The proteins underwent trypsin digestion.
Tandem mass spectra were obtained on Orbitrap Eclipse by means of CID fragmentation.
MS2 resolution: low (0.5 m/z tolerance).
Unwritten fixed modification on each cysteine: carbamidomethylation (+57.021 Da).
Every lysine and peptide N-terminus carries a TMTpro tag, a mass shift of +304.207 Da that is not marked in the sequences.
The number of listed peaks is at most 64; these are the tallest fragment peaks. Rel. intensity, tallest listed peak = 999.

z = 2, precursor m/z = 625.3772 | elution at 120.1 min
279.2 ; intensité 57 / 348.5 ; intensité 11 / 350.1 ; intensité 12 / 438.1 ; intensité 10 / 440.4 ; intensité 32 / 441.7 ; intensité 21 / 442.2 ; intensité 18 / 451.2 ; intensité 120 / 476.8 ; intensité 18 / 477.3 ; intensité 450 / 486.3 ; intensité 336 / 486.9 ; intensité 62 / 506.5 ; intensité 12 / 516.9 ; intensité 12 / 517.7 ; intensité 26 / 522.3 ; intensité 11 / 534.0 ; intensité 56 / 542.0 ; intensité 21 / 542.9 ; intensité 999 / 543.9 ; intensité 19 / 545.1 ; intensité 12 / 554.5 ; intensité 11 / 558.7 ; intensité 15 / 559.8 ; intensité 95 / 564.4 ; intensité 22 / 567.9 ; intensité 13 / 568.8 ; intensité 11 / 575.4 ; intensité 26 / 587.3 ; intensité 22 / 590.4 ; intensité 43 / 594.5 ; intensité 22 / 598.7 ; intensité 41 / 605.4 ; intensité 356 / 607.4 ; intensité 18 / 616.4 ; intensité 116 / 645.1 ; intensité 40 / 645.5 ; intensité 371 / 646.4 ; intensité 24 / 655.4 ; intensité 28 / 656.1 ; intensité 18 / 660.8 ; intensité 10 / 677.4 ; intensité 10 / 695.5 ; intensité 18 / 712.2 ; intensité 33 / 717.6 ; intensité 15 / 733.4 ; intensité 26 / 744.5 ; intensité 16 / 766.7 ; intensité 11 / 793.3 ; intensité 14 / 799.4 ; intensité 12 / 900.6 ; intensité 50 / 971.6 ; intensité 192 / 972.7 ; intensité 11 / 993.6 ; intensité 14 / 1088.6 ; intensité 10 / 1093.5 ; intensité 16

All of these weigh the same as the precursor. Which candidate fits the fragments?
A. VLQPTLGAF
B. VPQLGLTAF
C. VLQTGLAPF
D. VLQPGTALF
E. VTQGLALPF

The answer is D, VLQPGTALF.

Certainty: 98%
What each peak is: 279.2: y2, 451.2: y4, 587.3: y6-18, 605.4: y6, 616.4: parent-18^2, 645.5: b3, 646.4: b3 iso1, 733.4: y7, 900.6: b6, 971.6: b7, 972.7: b7 iso1